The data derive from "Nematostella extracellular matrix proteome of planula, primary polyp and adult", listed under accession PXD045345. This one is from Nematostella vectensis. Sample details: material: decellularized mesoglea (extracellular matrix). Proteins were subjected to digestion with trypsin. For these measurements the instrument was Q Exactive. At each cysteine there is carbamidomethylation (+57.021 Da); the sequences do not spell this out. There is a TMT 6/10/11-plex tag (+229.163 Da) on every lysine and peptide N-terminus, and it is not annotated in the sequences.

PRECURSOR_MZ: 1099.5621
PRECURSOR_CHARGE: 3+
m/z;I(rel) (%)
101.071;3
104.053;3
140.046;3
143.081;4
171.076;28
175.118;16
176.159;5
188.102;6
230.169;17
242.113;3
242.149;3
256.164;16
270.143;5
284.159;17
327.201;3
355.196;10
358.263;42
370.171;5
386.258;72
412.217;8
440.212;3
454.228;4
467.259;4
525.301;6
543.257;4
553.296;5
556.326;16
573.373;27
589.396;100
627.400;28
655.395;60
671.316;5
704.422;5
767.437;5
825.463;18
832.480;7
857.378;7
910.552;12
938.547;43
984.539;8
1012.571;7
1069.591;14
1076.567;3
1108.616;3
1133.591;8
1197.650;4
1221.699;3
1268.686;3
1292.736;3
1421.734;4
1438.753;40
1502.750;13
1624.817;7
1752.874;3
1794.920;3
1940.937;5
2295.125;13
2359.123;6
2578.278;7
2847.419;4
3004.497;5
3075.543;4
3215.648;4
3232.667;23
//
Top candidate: GVP[+15.9949]GVP[+15.9949]GIP[+15.9949]GLAGMQGEP[+15.9949]GAQGPM[+15.9949]GADGKR
P(correct): 0.50
Lower-ranked matches: GVP[+15.9949]GVP[+15.9949]GIP[+15.9949]GLAGMQGEP[+15.9949]GAQGP[+15.9949]MGADGKR (prob. 0.20); none of these (prob. 0.30)
The doubt is over which residue is modified.
Ion assignments, assuming the first: 175.12 y_1 +R, 589.40 y_3 +GK, 704.42 y_4 +D, 832.48 y_6 +GA, 1076.57 y_8 +PM[+15.9949], 1133.59 y_9 +G, 1502.75 y_13, 2359.12 y_22, 386.26 b_2 +GV, 556.33 b_4 +P[+15.9949]G, 655.40 b_5 +V, 825.46 b_7 +P[+15.9949]G, 938.55 b_8 +I, 1108.62 b_10 +P[+15.9949]G, 1221.70 b_11 +L, 1292.74 b_12 +A, 1794.92 b_17, 1012.57 y_8-CH4SO, 1069.59 y_9-CH4SO, 1197.65 y_10-CH4SO, 1268.69 y_11-CH4SO, 1438.75 y_13-CH4SO, 1624.82 y_15-CH4SO, 1752.87 y_16-CH4SO, 1940.94 y_18-CH4SO, 2295.13 y_22-CH4SO, 2578.28 y_25-CH4SO, 2847.42 y_28-CH4SO, 358.26 a_2, 627.40 a_5, 910.55 a_8, 143.08 int. P[+15.9949]G-CO, 171.08 int. P[+15.9949]G, 242.11 int. P[+15.9949]GA, 242.15 int. GLA, 270.14 int. VP[+15.9949]G, 284.16 int. P[+15.9949]GI, 355.20 int. P[+15.9949]GLA, 370.17 int. P[+15.9949]GAQ, 412.22 int. P[+15.9949]GLAG, 440.21 int. P[+15.9949]GVP[+15.9949]G, 454.23 int. P[+15.9949]GIP[+15.9949]G, 543.26 int. P[+15.9949]GLAGM, 553.30 int. P[+15.9949]GVP[+15.9949]GI, 101.07 imm Q, 104.05 imm M, 230.17 whole tag